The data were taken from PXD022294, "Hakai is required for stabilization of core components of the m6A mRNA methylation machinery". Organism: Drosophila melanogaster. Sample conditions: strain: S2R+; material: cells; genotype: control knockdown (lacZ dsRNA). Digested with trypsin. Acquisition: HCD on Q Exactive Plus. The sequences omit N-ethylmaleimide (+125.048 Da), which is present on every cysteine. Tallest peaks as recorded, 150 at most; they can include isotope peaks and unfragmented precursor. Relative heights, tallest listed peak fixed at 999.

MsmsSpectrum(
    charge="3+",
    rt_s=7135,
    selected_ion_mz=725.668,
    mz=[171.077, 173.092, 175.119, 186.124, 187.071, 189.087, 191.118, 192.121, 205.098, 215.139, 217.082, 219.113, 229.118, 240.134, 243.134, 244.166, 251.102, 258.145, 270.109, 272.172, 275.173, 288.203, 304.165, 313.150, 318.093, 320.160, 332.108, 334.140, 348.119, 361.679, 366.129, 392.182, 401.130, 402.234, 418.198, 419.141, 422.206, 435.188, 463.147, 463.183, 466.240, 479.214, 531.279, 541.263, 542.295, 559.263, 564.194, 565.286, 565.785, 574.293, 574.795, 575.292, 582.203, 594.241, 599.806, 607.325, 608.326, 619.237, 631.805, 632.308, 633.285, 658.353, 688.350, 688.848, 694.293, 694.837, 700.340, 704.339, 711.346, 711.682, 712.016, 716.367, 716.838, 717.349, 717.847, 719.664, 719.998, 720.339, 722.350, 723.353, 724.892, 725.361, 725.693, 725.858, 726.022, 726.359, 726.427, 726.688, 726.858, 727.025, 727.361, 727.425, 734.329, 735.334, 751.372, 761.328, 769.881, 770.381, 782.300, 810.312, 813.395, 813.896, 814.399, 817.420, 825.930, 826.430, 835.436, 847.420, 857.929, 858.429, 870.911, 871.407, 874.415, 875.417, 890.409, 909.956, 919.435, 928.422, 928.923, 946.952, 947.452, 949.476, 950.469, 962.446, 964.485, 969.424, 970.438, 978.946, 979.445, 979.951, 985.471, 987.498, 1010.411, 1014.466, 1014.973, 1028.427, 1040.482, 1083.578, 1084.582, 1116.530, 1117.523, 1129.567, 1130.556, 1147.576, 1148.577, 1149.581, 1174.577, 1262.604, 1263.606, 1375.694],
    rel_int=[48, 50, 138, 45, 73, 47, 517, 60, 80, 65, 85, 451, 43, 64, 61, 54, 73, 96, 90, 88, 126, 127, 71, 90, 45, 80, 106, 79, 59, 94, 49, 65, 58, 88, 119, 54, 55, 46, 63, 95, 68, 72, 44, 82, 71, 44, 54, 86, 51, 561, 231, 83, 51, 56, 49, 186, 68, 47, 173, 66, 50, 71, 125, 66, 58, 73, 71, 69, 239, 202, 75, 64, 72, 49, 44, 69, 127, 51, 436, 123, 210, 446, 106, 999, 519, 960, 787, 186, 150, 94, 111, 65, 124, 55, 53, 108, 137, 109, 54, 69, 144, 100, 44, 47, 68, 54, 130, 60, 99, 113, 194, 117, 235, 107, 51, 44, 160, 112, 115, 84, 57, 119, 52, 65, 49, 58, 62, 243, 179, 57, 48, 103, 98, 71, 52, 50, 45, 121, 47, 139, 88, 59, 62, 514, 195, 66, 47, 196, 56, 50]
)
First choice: FATDDSYLDPTNLN(deam)GKM(ox)QK (99%)
Modified residues: deamidation on N14 and oxidation on M17
Formula: C93H143N23O35S
Bond coverage: 15 of 18
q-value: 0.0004
Species: Drosophila melanogaster
Ions assigned: y10++ (574.293) | a2 (191.118) | y10 (1147.576) | b2 (219.113) | y6 (722.350) | y17++ (978.946) | y10++ 13C (574.795) | y11 (1262.604) | y10 13C (1148.577) | y15++ (870.911) | y5 (607.325) | y17++ 13C (979.445) | y11++ (631.805) | y14++ (813.395) | y13++ (769.881) | y7 (835.436) | precursor-NH3+++ (719.998) | y2 (275.173) | y12++ (688.350) | y6 13C (723.353) | y10-CH4SO (1083.578) | y8 (949.476) | y15++ 13C (871.407) | y16++ 13C (928.923) | y16++ (928.422) | y13++ 13C (770.381) | internal-TDD (332.108) | y14++ 13C (813.896) | b9-H2O (1010.411) | y2-NH3 (258.145) | y6++ (361.679) | internal-PTN (313.150) | y10-H2O++ (565.286) | internal-TD (217.082) | y17-CH4SO++ (946.952) | y10++ 13C2 (575.292) | internal-PTNLN(deam) (541.263) | b3 (320.160) | internal-SY (251.102) | internal-DSYL (479.214) | y18++ (1014.466) | y10-CH4SO++ (542.295) | y6-CH4SO (658.353) | y5++ (304.165) | precursor-CH4SO+++ (704.339) | precursor-H2O+++ (719.664) | y5 13C (608.326) | y11++ 13C (632.308) | y12++ 13C (688.848) | y10 13C2 (1149.581) | internal-YLD (392.182) | y10-NH3 (1130.556) | y17-NH3++ (970.438) | a2 13C (192.121) | y10-H2O (1129.567) | internal-DSY-H2O (348.119) | y17-CH4SO++ 13C (947.452) | y17++ 13C2 (979.951) | y11 13C (1263.606) | y3 (422.206) | b7-H2O (782.300) | internal-TDDS (419.141) | y18++ 13C (1014.973) | precursor-NH3+++ 13C (720.339) | y10-H2O++ 13C (565.785) | internal-AT (173.092) | b9 (1028.427) | y12 (1375.694) | internal-DSY (366.129) | y11-CH4SO++ (599.806) | internal-TD-CO (189.087) | b6-H2O (619.237) | y10-CH4SO 13C (1084.582) | b4 (435.188) | internal-GK (186.124) | internal-DDS (318.093) | y14++ 13C2 (814.399) | internal-LD (229.118)